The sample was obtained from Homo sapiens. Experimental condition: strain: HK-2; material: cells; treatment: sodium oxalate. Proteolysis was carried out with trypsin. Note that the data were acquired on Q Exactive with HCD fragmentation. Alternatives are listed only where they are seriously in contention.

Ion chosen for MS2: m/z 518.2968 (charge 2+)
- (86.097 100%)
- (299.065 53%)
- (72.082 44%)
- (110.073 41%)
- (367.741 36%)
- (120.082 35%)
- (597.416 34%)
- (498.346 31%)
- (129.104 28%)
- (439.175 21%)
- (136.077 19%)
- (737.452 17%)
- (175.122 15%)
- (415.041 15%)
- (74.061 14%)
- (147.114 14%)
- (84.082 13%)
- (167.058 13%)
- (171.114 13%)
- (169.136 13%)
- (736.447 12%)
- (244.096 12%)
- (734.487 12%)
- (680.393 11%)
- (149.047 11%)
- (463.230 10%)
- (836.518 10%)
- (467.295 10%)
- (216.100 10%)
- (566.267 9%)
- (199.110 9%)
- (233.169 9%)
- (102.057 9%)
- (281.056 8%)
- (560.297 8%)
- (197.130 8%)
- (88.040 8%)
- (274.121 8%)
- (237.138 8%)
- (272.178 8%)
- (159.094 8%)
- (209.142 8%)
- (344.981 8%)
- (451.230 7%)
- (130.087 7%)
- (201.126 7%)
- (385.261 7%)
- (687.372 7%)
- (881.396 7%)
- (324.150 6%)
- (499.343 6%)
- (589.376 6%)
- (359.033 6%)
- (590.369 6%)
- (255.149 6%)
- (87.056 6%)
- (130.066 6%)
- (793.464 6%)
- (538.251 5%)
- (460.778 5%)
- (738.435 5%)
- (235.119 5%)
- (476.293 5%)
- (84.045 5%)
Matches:
#1 DWHVILPR (firm, 99%)
Elemental formula: C49H74N14O11
Theoretical neutral mass: 1034.5661 Da
Explained intensity: 45%
Backbone bonds with an ion: 7 of 7
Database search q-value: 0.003
Order not fixed by the main ion series: none
Identified fragments:
mz,ion
72.082,imm. V
86.097,imm. L/I
88.040,a1
110.073,imm. H
159.094,imm. W
175.122,y1
209.142,int(HV-CO)
237.138,int(HV)
255.149,y2-NH3
272.178,y2
274.121,a2
324.150,int(WH)
367.741,y6²⁺
385.261,y3
439.175,b3
460.778,y7²⁺
498.346,y4
538.251,b4
597.416,y5
734.487,y6